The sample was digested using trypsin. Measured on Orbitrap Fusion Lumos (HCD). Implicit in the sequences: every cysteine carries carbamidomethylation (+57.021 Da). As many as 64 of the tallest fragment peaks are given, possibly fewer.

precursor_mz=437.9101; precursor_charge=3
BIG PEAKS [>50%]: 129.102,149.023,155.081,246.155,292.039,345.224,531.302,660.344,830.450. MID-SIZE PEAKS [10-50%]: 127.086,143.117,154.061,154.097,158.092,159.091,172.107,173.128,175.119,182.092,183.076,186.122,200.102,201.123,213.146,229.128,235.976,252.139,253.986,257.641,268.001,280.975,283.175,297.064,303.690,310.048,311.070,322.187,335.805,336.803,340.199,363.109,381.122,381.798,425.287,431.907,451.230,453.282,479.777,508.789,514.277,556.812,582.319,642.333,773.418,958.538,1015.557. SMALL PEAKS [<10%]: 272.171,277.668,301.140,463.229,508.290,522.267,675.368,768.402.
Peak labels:
int(PG-CO)	127.086
int(PG)	155.081
y1-NH3	158.092
W immonium	159.091
a2	172.107
y1	175.119
b2-H2O	182.092
b2-NH3	183.076
int(GK)	186.122
b2	200.102
y2-NH3	229.128
y2	246.155
y4-NH3++	257.641
int(PGK)	283.175
int(PGKG)	340.199
y3	345.224
parent-H2O+++	431.907
int(PGKGL)	453.282
y8++	479.777
y9++	508.290
y4-NH3	514.277
b6-NH3	522.267
y4	531.302
y10++	556.812
int(PGKGLE)	582.319
y5-H2O	642.333
y5	660.344
y7	830.450
y8	958.538
y9	1015.557
Putative peptide: QAPGKGLEWVAR
Certainty: 0.99
PTMs: none; Chemical formula: C59H94N18O16; Calculated monoisotopic mass: 1310.7095 Da; Intensity explained: 60%; Precursor neutral mass: 1310.708 Da; Stretches of unproven order: Q1-A2, G6-L7